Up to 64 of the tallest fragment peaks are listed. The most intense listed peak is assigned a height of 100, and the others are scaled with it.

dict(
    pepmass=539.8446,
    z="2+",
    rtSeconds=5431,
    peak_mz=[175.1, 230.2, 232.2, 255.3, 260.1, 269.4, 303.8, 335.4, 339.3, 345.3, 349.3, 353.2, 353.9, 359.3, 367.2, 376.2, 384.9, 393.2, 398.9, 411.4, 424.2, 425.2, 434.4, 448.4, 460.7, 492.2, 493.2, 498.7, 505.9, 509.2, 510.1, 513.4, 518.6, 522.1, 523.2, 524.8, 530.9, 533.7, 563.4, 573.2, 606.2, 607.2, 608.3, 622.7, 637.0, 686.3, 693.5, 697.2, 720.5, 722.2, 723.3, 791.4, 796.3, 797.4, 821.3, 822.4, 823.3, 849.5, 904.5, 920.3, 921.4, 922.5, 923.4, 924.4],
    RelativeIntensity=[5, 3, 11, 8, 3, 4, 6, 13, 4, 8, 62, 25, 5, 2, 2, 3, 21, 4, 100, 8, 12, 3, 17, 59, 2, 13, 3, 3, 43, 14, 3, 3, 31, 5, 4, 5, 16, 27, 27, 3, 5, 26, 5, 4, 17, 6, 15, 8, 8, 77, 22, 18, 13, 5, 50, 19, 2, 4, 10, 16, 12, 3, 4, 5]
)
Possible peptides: {"[+229.1629]-YLTLAIR": "highly likely"}
Formula: C48[13C]4H88N11[15N]O12; Share of listed intensity explained: 16%; Backbone bonds with an ion: 6 of 6; Organism: Mus musculus; Observed mass: 1077.675 Da; Order not fixed by the main ion series: none
Assigned peaks: 175.1 [y1]; 359.3 [y3]; 573.2 [y5]; 686.3 [y6]; 393.2 [b1]; 505.9 [b2]; 607.2 [b3]; 720.5 [b4]; 791.4 [b5]; 904.5 [b6]; 530.9 [parent-H2O++]; 608.3 [b3 isotope]

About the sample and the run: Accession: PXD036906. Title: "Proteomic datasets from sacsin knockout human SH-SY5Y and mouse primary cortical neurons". The material is from Mus musculus. The protease used was trypsin. Precursor fragmentation: CID. Expect fragment mass errors of up to 0.5 m/z.